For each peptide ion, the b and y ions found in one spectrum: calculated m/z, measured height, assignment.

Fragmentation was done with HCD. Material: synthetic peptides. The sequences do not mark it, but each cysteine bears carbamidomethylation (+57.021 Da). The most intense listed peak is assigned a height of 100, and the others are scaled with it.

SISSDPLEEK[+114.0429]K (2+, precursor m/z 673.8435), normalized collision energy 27
147.113 (5) <y1>,
201.123 (45) <b2>,
288.155 (14) <b3>,
375.187 (1) <b4>,
389.251 (11) <y2>,
429.240 (22) <y6²⁺>,
486.753 (8) <y7²⁺>,
490.214 (13) <b5>,
518.293 (11) <y3>,
530.269 (2) <y8²⁺>,
573.786 (38) <y9²⁺>,
630.328 (3) <y10²⁺>,
647.336 (13) <y4>,
700.351 (1) <b7>,
760.420 (5) <y5>,
857.473 (100) <y6>,
958.436 (1) <b9>,
972.500 (20) <y7>,
1059.532 (22) <y8>,
1146.564 (85) <y9>,
1200.574 (2) <b10>

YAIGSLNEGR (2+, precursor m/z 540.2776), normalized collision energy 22
232.140 (4) <y2>,
235.108 (83) <b2>,
348.192 (19) <b3>,
361.183 (3) <y3>,
405.213 (7) <b4>,
423.227 (94) <y8²⁺>,
458.746 (7) <y9²⁺>,
475.226 (13) <y4>,
492.245 (4) <b5>,
588.310 (13) <y5>,
605.329 (1) <b6>,
675.342 (20) <y6>,
732.363 (100) <y7>,
845.448 (51) <y8>,
916.485 (9) <y9>

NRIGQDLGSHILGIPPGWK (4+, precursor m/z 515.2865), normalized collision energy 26
147.113 (2) <y1>,
244.137 (1) <y4²⁺>,
271.151 (6) <b2>,
285.161 (3) <b5²⁺>,
292.663 (75) <y5²⁺>,
333.192 (2) <y2>,
342.675 (7) <b6²⁺>,
384.235 (5) <b3>,
390.214 (3) <y3>,
399.217 (1) <b7²⁺>,
441.257 (7) <b4>,
487.266 (39) <y4>,
539.773 (24) <b10²⁺>,
559.329 (4) <y10²⁺>,
569.315 (6) <b5>,
584.319 (63) <y5>,
596.315 (14) <b11²⁺>,
602.846 (2) <y11²⁺>,
631.356 (28) <y12²⁺>,
652.857 (10) <b12²⁺>,
681.368 (100) <b13²⁺>,
684.342 (27) <b6>,
687.898 (9) <y13²⁺>,
737.910 (26) <b14²⁺>,
745.412 (13) <y14²⁺>,
754.425 (9) <y7>,
867.509 (8) <y8>,
941.480 (2) <b9>,
980.593 (2) <y9>,
1078.539 (1) <b10>

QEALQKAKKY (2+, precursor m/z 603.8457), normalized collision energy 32
258.108 (43) <b2>,
310.176 (100) <y2>,
329.146 (24) <b3>,
438.271 (37) <y3>,
509.308 (28) <y4>,
513.309 (40) <b9²⁺>,
637.403 (39) <y5>,
765.462 (30) <y6>,
878.546 (24) <y7>,
949.583 (74) <y8>,
1078.625 (20) <y9>

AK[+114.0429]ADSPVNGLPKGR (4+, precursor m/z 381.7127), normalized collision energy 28
175.119 (10) <y1>,
229.148 (20) <y4²⁺>,
232.140 (12) <y2>,
250.627 (4) <b4²⁺>,
285.690 (2) <y5²⁺>,
294.143 (3) <b5²⁺>,
313.191 (48) <y9³⁺>,
314.182 (13) <b2>,
360.235 (6) <y3>,
371.222 (46) <y7²⁺>,
385.219 (5) <b3>,
420.756 (38) <y8²⁺>,
457.288 (100) <y4>,
469.283 (66) <y9²⁺>,
484.935 (3) <y13³⁺>,
500.246 (13) <b4>,
512.799 (19) <y10²⁺>,
570.372 (4) <y5>,
587.278 (29) <b5>,
605.831 (4) <y12²⁺>,
627.394 (25) <y6>,
684.331 (3) <b6>,
741.437 (46) <y7>,
840.505 (9) <y8>

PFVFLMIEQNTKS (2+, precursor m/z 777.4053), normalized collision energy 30
234.145 (8) <y2>,
245.128 (100) <b2>,
335.193 (4) <y3>,
344.197 (62) <b3>,
449.235 (9) <y4>,
491.265 (29) <b4>,
577.294 (10) <y5>,
604.349 (19) <b5>,
605.810 (1) <y10²⁺>,
706.337 (18) <y6>,
735.390 (14) <b6>,
819.421 (20) <y7>,
848.474 (4) <b7>,
950.461 (34) <y8>,
1063.545 (26) <y9>,
1105.575 (3) <b9>,
1210.614 (32) <y10>,
1309.682 (21) <y11>,
1456.750 (5) <y12>

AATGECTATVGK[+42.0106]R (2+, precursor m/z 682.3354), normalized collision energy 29
143.081 (16) <b2>,
175.119 (14) <y1>,
244.129 (17) <b3>,
345.224 (5) <y2>,
402.246 (61) <y3>,
430.193 (13) <b5>,
467.742 (15) <y8²⁺>,
501.314 (25) <y4>,
590.224 (5) <b6>,
611.298 (31) <y11²⁺>,
673.399 (56) <y6>,
774.447 (74) <y7>,
934.477 (100) <y8>,
1063.520 (20) <y9>,
1120.542 (41) <y10>,
1221.589 (12) <y11>

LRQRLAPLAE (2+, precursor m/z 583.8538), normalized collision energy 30
148.060 (19) <y1>,
219.098 (42) <y2>,
270.192 (13) <b2>,
332.182 (3) <y3>,
369.740 (25) <b6²⁺>,
398.251 (2) <b3>,
418.267 (5) <b7²⁺>,
429.234 (61) <y4>,
474.809 (31) <b8²⁺>,
500.271 (11) <y5>,
510.327 (100) <b9²⁺>,
527.312 (9) <y9²⁺>,
554.352 (14) <b4>,
667.436 (4) <b5>,
738.473 (10) <b6>,
769.457 (4) <y7>,
897.515 (21) <y8>

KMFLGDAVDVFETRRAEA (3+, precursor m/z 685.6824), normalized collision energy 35
260.143 (12) <b2>,
352.196 (9) <y6²⁺>,
407.211 (9) <b3>,
446.236 (4) <y4>,
490.251 (3) <y8²⁺>,
520.295 (6) <b4>,
539.786 (81) <y9²⁺>,
597.299 (6) <y10²⁺>,
646.833 (10) <y11²⁺>,
682.352 (65) <y12²⁺>,
692.344 (3) <b6>,
703.385 (6) <y6>,
739.865 (9) <y13²⁺>,
763.381 (3) <b7>,
768.376 (77) <y14²⁺>,
824.918 (54) <y15²⁺>,
898.452 (100) <y16²⁺>,
963.973 (59) <y17²⁺>,
977.476 (4) <b9>,
979.496 (3) <y8>,
1078.564 (4) <y9>

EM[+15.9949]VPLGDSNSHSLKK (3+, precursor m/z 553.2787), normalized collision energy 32
147.113 (6) <y1>,
275.208 (4) <y2>,
277.085 (24) <b2>,
376.154 (4) <b3>,
388.292 (2) <y3>,
450.749 (4) <y8²⁺>,
475.324 (5) <y4>,
508.262 (2) <y9²⁺>,
536.773 (21) <y10²⁺>,
593.315 (19) <y11²⁺>,
612.383 (3) <y5>,
641.841 (100) <y12²⁺>,
691.375 (14) <y13²⁺>,
699.415 (3) <y6>,
813.458 (2) <y7>,
900.490 (7) <y8>,
1015.517 (3) <y9>,
1072.538 (23) <y10>,
1185.622 (8) <y11>

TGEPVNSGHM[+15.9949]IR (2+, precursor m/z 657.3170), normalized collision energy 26
159.076 (7) <b2>,
175.119 (2) <y1>,
288.119 (8) <b3>,
288.203 (1) <y2>,
415.701 (3) <y7²⁺>,
435.238 (2) <y3>,
484.240 (4) <b5>,
513.761 (100) <y9²⁺>,
572.297 (4) <y4>,
578.282 (6) <y10²⁺>,
598.283 (2) <b6>,
606.793 (6) <y11²⁺>,
629.319 (6) <y5>,
685.315 (2) <b7>,
716.351 (8) <y6>,
830.394 (16) <y7>,
879.396 (2) <b9>,
929.462 (3) <y8>,
1026.515 (15) <y9>

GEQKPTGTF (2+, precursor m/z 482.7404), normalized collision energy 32
166.086 (100) <y1>,
187.071 (45) <b2>,
267.134 (18) <y2>,
315.130 (12) <b3>,
324.155 (1) <y3>,
425.203 (5) <y4>,
443.225 (2) <b4>,
522.256 (45) <y5>,
540.278 (3) <b5>,
641.325 (6) <b6>,
650.351 (31) <y6>,
698.347 (15) <b7>,
778.409 (14) <y7>,
799.394 (17) <b8>

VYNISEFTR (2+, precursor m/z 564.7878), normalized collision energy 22
175.119 (4) <y1>,
263.139 (73) <b2>,
276.167 (5) <y2>,
377.182 (69) <b3>,
423.235 (10) <y3>,
433.722 (9) <y7²⁺>,
490.266 (20) <b4>,
515.254 (16) <y8²⁺>,
552.278 (16) <y4>,
577.298 (3) <b5>,
639.310 (100) <y5>,
706.341 (1) <b6>,
752.394 (29) <y6>,
866.437 (96) <y7>,
1029.500 (12) <y8>

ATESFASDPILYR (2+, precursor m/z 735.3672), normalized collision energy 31
173.092 (13) <b2>,
175.119 (6) <y1>,
302.135 (3) <b3>,
338.182 (7) <y2>,
389.167 (7) <b4>,
451.266 (7) <y3>,
536.235 (2) <b5>,
564.350 (1) <y4>,
661.403 (100) <y5>,
776.430 (11) <y6>,
863.462 (36) <y7>,
934.499 (51) <y8>,
1081.568 (24) <y9>,
1168.600 (27) <y10>,
1297.642 (7) <y11>